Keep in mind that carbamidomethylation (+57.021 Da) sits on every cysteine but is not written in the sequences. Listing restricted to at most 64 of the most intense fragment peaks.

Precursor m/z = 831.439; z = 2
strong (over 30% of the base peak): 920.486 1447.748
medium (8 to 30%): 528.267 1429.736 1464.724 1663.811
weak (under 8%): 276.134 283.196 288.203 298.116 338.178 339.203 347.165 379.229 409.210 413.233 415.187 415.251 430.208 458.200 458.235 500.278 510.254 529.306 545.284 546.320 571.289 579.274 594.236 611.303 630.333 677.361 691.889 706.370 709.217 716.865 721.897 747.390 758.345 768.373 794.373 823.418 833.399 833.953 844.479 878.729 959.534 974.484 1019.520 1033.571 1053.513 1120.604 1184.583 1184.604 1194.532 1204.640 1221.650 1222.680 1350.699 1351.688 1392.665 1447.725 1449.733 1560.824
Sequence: TLPETSLPNYATNLK 0.99
Molecular formula: C74H120N18O25
Monoisotopic mass: 1660.8672 Da
Share of listed intensity explained: 56%
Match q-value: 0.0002
From protein: Hyccin (HYCC1, Q9BYI3)
Measured neutral mass: 1660.863 Da
Order not fixed by the main ion series: P8-K15
Peaks accounted for: 920.486 is y8 | 1033.571 is y9 | 1120.604 is y10 | 1221.650 is y11 | 1350.699 is y12 | 1447.748 is y13 | 1560.824 is y14 | 1429.736 is y13-H2O | 611.303 is b6-H2O | 528.267 is int PETSL

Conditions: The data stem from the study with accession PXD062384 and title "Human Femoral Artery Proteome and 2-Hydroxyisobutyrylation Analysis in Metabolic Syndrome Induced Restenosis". Taxon: Homo sapiens. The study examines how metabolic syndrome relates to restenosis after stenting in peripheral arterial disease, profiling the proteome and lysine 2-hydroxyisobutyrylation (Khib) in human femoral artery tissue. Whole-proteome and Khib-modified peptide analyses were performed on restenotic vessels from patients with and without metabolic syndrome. The protease here was trypsin. Mass spectrometer: timsTOF Pro. Fragment m/z values are singly charged equivalents where a charge could be assigned, and as recorded otherwise.